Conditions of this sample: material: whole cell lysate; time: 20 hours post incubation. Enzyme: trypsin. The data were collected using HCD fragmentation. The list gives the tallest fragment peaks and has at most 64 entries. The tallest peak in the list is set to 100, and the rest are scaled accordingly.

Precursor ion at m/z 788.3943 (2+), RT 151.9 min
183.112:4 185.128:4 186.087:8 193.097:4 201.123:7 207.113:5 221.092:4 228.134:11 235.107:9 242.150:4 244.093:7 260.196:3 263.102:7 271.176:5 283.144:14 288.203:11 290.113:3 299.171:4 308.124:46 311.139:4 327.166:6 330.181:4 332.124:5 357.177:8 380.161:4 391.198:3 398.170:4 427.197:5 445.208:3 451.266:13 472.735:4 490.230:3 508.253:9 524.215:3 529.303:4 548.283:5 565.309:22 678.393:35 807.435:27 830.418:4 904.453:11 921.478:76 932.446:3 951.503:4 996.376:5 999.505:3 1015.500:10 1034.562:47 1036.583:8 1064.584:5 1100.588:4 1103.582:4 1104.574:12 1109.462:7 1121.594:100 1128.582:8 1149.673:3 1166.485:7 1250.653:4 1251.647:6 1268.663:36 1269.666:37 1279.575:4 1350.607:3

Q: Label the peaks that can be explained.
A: internal-SL-H2O = 183.112, internal-GY-CO = 193.097, internal-SL = 201.123, internal-FS-CO = 207.113, internal-GY = 221.092, internal-LN = 228.134, internal-FS = 235.107, internal-NE = 244.093, y2-NH3 = 271.176, internal-YF-CO = 283.144, y2 = 288.203, b3-H2O = 290.113, b3 = 308.124, internal-YF = 311.139, internal-LNE = 357.177, internal-YFS-H2O = 380.161, internal-LNY = 391.198, internal-YFS = 398.170, y3 = 451.266, b5-H2O = 524.215, y4-NH3 = 548.283, y4 = 565.309, y5 = 678.393, y6 = 807.435, y7-NH3 = 904.453, y7 = 921.478, y8 = 1034.562, y9-H2O = 1103.582, y9-NH3 = 1104.574, y9 = 1121.594, y10-H2O = 1250.653, y10-NH3 = 1251.647, y10 = 1268.663, y10 isotope = 1269.666

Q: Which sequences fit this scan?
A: SGYFSLNELNYLR
Chance of being right: 0.99
Other candidates: none

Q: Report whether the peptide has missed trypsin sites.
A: None.